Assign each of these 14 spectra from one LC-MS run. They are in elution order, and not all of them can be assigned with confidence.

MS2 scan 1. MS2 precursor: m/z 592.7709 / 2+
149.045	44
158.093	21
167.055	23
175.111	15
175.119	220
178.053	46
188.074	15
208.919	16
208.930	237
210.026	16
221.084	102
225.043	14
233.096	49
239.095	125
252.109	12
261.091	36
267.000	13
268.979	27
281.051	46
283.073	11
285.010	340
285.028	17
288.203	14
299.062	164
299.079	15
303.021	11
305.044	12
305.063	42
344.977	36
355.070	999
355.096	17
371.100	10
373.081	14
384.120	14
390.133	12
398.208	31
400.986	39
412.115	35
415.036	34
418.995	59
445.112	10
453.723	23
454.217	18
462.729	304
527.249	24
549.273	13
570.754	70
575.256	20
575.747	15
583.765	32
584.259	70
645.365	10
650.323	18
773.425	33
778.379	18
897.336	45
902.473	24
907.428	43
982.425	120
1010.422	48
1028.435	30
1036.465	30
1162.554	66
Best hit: MEEQTQQIR with a sodium ion in place of a proton (+21.982 Da); the site is not settled
Est. probability: 0.90
From protein: Apolipoprotein E (Apoe, P08226)
Precursor neutral mass: 1183.527 Da
Peak labels:
158.093: y1-NH3
175.119: y1
283.073: b2
288.203: y2
384.120: a3
412.115: b3
527.249: y8 2+
583.765: prec-H2O 2+
584.259: prec-NH3 2+
645.365: y5
773.425: y6
897.336: b7
902.473: y7
982.425: a8
1010.422: b8
1036.465: y8-NH3

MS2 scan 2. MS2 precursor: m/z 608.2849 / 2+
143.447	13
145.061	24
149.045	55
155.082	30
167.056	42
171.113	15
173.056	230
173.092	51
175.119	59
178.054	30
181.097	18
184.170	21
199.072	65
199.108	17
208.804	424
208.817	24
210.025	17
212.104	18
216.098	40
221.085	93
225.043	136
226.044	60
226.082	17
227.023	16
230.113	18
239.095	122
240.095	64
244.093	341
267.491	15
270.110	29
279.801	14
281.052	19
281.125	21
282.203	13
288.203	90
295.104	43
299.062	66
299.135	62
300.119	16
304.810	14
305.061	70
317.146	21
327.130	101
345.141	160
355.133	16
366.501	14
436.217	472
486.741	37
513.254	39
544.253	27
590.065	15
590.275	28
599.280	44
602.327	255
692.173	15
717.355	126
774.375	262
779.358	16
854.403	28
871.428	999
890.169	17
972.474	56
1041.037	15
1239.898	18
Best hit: DGATPGN(deam)GQELR
Est. probability: 0.99
Formula: C48H78N16O21
Matched intensity: 68%
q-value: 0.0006
From protein: G-protein coupled receptor 37-like 1 (Gpr37l1, Q99JG2)
Precursor neutral mass: 1214.555 Da
Peak labels:
145.061: a2
155.082: internal PG
171.113: internal TP-CO
173.056: b2
173.092: internal AT
175.119: y1
181.097: internal TP-H2O
199.108: internal TP
212.104: internal GAT-H2O
216.098: a3
226.082: b3-H2O
230.113: internal GAT
244.093: b3
270.110: internal PGN(deam)
288.203: y2
317.146: a4
327.130: b4-H2O
345.141: b4
436.217: y8 2+
486.741: y9 2+
513.254: y10-H2O 2+
599.280: prec-H2O 2+
602.327: y5
717.355: y6
774.375: y7
854.403: y8-NH3
871.428: y8
972.474: y9

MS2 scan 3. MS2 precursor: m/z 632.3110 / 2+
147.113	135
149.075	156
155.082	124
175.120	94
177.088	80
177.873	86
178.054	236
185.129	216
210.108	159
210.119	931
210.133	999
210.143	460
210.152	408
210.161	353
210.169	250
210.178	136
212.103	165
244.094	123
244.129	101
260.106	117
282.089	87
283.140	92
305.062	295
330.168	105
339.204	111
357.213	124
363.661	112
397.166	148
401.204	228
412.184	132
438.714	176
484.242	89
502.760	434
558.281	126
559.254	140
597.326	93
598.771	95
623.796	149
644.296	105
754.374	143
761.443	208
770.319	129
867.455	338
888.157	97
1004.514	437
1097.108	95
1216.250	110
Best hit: MQHLEQTLNK, carrying a sodium ion in place of a proton (+21.982 Da) at an undetermined site
Est. probability: 0.40
Precursor neutral mass: 1262.607 Da
Peak labels:
147.113: y1
244.129: y2-NH3
260.106: b2
357.213: y3-NH3
397.166: b3
502.760: y8 2+
558.281: y9-NH3 2+
559.254: b9 2+
623.796: prec-NH3 2+
754.374: y6
867.455: y7
1004.514: y8

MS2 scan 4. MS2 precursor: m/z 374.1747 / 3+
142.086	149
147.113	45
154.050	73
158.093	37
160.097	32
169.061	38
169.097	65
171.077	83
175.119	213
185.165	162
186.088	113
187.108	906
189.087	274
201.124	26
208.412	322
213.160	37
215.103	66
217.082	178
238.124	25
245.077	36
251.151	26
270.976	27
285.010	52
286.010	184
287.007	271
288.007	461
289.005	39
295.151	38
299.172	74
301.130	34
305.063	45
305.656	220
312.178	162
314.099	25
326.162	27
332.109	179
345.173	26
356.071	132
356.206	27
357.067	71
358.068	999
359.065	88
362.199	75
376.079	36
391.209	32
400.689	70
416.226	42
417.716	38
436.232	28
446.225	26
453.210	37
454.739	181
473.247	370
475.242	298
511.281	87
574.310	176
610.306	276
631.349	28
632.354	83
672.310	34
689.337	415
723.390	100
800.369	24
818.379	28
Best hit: DVSEDVYHR selected as M+1
Est. probability: 0.99
Formula: C47H70N14O18
Matched intensity: 32%
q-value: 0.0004
From protein: Adamts3 protein (Adamts3, B2RY45)
Precursor neutral mass: 1119.502 Da (M+1 peak)
Peak labels:
158.093: y1-NH3
175.119: y1
187.108: a2
215.103: b2
238.124: y3 2+
295.151: y2-NH3
312.178: y2
314.099: internal SED-H2O
332.109: internal SED
345.173: y5 2+
400.689: y6-H2O 2+
453.210: y7 2+
475.242: y3
574.310: y4
672.310: y5-NH3
689.337: y5
800.369: y6-H2O
818.379: y6

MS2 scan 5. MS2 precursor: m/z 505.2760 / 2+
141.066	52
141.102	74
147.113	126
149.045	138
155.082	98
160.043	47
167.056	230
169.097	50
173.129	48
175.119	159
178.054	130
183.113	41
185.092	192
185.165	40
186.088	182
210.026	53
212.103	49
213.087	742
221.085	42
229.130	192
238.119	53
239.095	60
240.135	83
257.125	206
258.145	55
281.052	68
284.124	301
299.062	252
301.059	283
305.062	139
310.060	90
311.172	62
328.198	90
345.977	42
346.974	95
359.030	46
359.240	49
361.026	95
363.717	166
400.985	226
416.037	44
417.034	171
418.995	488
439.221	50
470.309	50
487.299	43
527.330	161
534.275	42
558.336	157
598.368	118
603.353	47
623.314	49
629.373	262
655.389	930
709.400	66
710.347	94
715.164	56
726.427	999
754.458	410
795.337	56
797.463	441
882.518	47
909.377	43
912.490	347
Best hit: PDAPAAQLAR
Est. probability: 0.99
Formula: C43H72N14O14
Matched intensity: 41%
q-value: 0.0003
From protein: ProSAAS (Pcsk1n, Q9QXV0)
Precursor neutral mass: 1008.537 Da
Peak labels:
175.119: y1
185.092: a2
213.087: b2
229.130: y2-NH3
240.135: internal APA
284.124: b3
311.172: internal APAA
359.240: y3
363.717: y7 2+
487.299: y4
558.336: y5
629.373: y6
709.400: y7-NH3
726.427: y7
797.463: y8
912.490: y9

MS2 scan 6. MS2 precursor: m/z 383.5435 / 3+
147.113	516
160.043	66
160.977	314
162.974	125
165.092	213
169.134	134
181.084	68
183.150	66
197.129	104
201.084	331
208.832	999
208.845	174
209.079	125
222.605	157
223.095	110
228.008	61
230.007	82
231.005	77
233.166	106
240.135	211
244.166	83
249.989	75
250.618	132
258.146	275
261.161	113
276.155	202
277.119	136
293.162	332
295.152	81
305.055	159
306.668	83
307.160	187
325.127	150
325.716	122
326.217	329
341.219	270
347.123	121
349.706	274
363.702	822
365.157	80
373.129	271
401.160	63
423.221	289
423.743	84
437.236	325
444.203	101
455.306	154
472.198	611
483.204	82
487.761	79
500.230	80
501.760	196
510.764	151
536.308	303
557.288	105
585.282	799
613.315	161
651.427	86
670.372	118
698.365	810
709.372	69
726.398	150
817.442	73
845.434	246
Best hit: M(ox)RD(-h2o)VILFEK
Est. probability: 0.90
Formula: C52H85N13O14S
Matched intensity: 31%
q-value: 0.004
From protein: Plasminogen (Plg, P20918)
Precursor neutral mass: 1147.609 Da
Peak labels:
147.113: y1
201.084: b3 2+
250.618: b4 2+
258.146: y2-H2O
276.155: y2
307.160: b5 2+
363.702: b6 2+
401.160: b3
423.221: y3
437.236: b7 2+
483.204: b4-NH3
500.230: b4
501.760: b8 2+
536.308: y4
613.315: b5
709.372: b6-NH3
726.398: b6

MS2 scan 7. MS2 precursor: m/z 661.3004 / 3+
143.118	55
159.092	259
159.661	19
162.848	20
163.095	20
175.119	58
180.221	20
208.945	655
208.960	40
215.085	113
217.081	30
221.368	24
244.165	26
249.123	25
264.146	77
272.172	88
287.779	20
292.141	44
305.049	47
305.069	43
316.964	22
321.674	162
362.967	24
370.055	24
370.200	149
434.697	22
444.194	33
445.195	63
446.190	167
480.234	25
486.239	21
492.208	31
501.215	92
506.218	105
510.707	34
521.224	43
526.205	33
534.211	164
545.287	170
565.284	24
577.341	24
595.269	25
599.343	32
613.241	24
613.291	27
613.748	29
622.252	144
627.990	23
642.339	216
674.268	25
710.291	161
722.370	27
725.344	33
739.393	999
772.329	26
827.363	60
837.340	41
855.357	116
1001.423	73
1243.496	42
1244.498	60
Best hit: C(pyrocam)VPGHPSHWSDPPPIC(cam)R
Est. probability: 0.35
Precursor neutral mass: 1980.879 Da
Peak labels:
159.092: immonium W
175.119: y1
215.085: a2
292.141: internal PGH
321.674: y5 2+
370.200: y6 2+
506.218: a5
521.224: b9 2+
526.205: internal HWSD
534.211: b5
545.287: y4
565.284: internal PPPIC(cam)
613.241: b11-H2O 2+
613.748: b11-H2O 2+ iso1
622.252: b11 2+
642.339: y5
710.291: internal PSHWSD
722.370: y6-NH3
739.393: y6
827.363: a8
837.340: b8-H2O
855.357: b8
1243.496: b11
1244.498: b11 iso1

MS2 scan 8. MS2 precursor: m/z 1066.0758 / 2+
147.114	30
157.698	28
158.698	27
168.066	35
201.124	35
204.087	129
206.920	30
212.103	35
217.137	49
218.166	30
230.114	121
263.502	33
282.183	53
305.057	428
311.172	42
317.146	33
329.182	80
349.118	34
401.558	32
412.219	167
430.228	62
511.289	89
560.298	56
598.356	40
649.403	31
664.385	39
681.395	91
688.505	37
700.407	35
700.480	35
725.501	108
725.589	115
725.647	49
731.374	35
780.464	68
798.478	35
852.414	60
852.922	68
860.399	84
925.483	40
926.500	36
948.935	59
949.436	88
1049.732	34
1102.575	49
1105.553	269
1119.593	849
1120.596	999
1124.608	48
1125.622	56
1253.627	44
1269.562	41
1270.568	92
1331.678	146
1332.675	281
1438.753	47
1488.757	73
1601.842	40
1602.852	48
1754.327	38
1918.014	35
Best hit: TQVTVLGVPDPPGNLHLSER selected as M+2
Est. probability: 0.90
Formula: C93H153N27O30
Matched intensity: 54%
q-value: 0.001
From protein: Neural cell adhesion molecule L1-like protein (Chl1, P70232)
Precursor neutral mass: 2130.137 Da (M+2 peak)
Peak labels:
212.103: b2-H2O
230.114: b2
311.172: b3-H2O
329.182: b3
412.219: b4-H2O
430.228: b4
511.289: b5-H2O
560.298: y10 2+
681.395: b7-H2O
780.464: b8-H2O
798.478: b8
925.483: y8
1102.575: y10-NH3
1119.593: y10
1120.596: y10 iso1
1331.678: y12
1332.675: y12 iso1

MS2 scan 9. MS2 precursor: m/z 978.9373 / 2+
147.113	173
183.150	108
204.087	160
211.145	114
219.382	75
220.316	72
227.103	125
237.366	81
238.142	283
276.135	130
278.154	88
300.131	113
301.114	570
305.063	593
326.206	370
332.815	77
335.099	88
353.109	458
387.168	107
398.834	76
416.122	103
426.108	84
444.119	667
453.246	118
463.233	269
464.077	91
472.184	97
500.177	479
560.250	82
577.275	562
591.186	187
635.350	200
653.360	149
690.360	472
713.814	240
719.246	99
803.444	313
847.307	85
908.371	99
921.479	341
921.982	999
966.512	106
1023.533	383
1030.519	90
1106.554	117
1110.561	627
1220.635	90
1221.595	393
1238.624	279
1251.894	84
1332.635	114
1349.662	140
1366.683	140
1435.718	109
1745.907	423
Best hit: EN(-nh3)GC(cam)FQQSGYLLNNAMK
Est. probability: 0.70
Precursor neutral mass: 1955.860 Da
Peak labels:
147.113: y1
276.135: internal FQ
278.154: y2
300.131: internal NNA
416.122: a4
426.108: b4-H2O
444.119: b4
463.233: y4
560.250: y5-NH3
577.275: y5
591.186: b5
690.360: y6
719.246: b6
803.444: y7
847.307: b7
966.512: y8
1023.533: y9
1110.561: y10
1221.595: y11-NH3
1238.624: y11
1349.662: y12-NH3
1366.683: y12

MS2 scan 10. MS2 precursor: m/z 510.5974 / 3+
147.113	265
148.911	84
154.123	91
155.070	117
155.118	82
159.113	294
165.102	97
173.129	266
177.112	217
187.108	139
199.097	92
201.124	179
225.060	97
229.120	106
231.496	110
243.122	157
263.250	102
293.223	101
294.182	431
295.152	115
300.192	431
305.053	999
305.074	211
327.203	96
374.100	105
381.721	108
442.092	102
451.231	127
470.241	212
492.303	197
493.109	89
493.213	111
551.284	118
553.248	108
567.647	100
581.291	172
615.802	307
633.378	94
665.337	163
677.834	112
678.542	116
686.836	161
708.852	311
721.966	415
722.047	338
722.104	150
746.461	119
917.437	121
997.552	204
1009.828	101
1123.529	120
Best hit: LSVEALNSLTGEFK, carrying a sodium ion in place of a proton (+21.982 Da) at an undetermined site
Est. probability: 0.90
From protein: Creatine kinase M-type (Ckm, P07310)
Precursor neutral mass: 1528.770 Da
Peak labels:
147.113: y1
173.129: a2
201.124: b2
294.182: y2
300.192: b3
551.284: y10 2+
615.802: y11 2+
665.337: y12 2+
708.852: y13 2+
917.437: y8

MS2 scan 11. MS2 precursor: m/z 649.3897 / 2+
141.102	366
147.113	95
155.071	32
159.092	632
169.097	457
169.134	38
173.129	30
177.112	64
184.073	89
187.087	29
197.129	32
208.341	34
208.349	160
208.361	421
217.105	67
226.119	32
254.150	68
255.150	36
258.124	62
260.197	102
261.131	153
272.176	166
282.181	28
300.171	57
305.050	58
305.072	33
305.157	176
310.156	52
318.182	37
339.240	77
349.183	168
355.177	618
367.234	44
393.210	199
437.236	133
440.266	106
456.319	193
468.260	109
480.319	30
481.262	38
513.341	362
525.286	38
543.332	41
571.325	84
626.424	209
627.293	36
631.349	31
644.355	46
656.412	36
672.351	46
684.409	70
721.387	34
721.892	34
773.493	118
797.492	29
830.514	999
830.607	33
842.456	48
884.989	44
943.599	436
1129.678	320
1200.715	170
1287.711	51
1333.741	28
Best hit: PAWLGFLGPVIK
Est. probability: 0.99
Formula: C66H100N14O13
Matched intensity: 69%
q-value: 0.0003
From protein: Ceruloplasmin (Cp, Q61147)
Precursor neutral mass: 1296.765 Da
Peak labels:
141.102: a2
147.113: y1
159.092: immonium W
169.097: b2
169.134: internal PV-CO
197.129: internal PV
254.150: internal GPV
258.124: internal AW
260.197: y2
272.176: internal WL-CO
300.171: internal WL
318.182: internal LGF
355.177: b3
367.234: internal LGPV
440.266: a4
456.319: y4
468.260: b4
513.341: y5
525.286: b5
626.424: y6
644.355: a6
672.351: b6
773.493: y7
830.514: y8
842.456: b8
943.599: y9
1129.678: y10
1200.715: y11

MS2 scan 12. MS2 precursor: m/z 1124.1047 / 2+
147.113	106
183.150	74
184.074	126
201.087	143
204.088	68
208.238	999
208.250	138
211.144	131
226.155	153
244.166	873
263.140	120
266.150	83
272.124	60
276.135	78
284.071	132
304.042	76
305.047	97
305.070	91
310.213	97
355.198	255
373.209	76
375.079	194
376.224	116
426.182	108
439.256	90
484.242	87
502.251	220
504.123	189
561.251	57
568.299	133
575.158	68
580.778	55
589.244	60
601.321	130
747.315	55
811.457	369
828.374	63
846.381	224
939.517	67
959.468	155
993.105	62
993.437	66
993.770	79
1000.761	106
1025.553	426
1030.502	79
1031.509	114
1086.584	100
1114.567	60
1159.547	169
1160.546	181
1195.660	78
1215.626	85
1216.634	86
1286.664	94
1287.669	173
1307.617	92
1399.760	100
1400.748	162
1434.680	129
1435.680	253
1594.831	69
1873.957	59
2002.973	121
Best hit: VYIIYGNDLGLPPIDLDLDK selected as M+1
Est. probability: 0.80
Precursor neutral mass: 2246.195 Da (M+1 peak)
Peak labels:
147.113: y1
263.140: b2
376.224: b3
1025.553: y9
1195.660: y11
1594.831: y15

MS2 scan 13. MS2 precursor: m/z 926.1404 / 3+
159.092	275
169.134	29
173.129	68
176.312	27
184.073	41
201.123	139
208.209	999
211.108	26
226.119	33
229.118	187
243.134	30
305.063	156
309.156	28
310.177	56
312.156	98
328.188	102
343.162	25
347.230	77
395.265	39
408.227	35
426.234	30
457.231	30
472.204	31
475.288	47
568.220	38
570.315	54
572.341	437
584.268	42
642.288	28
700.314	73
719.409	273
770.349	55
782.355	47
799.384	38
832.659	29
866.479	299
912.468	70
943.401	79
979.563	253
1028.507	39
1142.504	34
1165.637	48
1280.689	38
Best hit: EVVLEDNLDPVDTGNWLFFPGATVK selected as M+1
Est. probability: 0.95
Formula: C128H191N29O40
Matched intensity: 61%
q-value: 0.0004
From protein: Reelin (Reln, Q60841)
Precursor neutral mass: 2775.399 Da (M+1 peak)
Peak labels:
159.092: immonium W
201.123: a2
211.108: b2-H2O
226.119: internal PGA
229.118: b2
243.134: internal LE
310.177: b3-H2O
312.156: internal DPV
328.188: b3
343.162: internal DNL
347.230: y3
408.227: internal LFF
426.234: internal PGATV
457.231: internal VLED
472.204: internal LEDN
475.288: y5
570.315: b5
572.341: y6
584.268: internal PVDTGN
719.409: y7
782.355: b7-NH3
799.384: b7
866.479: y8
912.468: b8
979.563: y9
1165.637: y10

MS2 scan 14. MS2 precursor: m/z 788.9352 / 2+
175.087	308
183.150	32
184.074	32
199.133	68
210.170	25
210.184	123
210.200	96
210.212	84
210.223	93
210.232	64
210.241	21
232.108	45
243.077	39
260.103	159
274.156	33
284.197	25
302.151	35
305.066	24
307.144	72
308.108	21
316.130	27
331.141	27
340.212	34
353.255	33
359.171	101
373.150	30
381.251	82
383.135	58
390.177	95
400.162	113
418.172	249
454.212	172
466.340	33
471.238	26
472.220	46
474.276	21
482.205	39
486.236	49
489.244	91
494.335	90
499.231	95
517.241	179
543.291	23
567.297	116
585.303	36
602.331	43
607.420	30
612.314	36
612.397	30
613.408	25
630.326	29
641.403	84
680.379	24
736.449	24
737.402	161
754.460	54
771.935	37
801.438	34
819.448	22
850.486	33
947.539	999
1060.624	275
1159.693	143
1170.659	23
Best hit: SAGW(ox)VIPIGLLFC(cam)K
Est. probability: 0.70
Precursor neutral mass: 1575.856 Da
Peak labels:
232.108: internal GW(ox)-CO
260.103: internal GW(ox)
274.156: internal W(ox)V-CO
284.197: internal IGL
302.151: internal W(ox)V
307.144: y2
308.108: internal FC(cam)
331.141: internal AGW(ox)
359.171: internal GW(ox)V
381.251: internal IPIG
390.177: a4
400.162: b4-H2O
418.172: b4
454.212: y3
474.276: y8 2+
489.244: a5
494.335: internal PIGLL
499.231: b5-H2O
517.241: b5
567.297: y4
602.331: a6
612.314: b6-H2O
630.326: b6
641.403: internal PIGLLF
680.379: y5
737.402: y6
850.486: y7
947.539: y8
1060.624: y9
1159.693: y10

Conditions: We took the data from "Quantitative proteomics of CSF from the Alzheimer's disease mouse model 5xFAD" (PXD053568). The sample was sourced from Mus musculus. The study tests how amyloid pathology in the 5xFAD Alzheimer's disease mouse model changes the cerebrospinal fluid proteome, using an improved CSF collection method. CSF from 7-month-old 5xFAD mice and wild-type littermates (n = 5 each) was analysed by label-free LC-MS/MS with both data-dependent and data-independent acquisition. 5 µL CSF digested with LysC/trypsin in ammonium bicarbonate with deoxycholate, reduced and alkylated, STAGE-tip C18 desalting; EASY-nLC 1000, 120 min gradient, Q Exactive HF, DDA and DIA; label-free quantification. Conditions of this sample: material: cerebrospinal fluid. Peptides were produced with trypsin as the protease. Fragmentation was carried out by HCD, with Q Exactive HF as the instrument.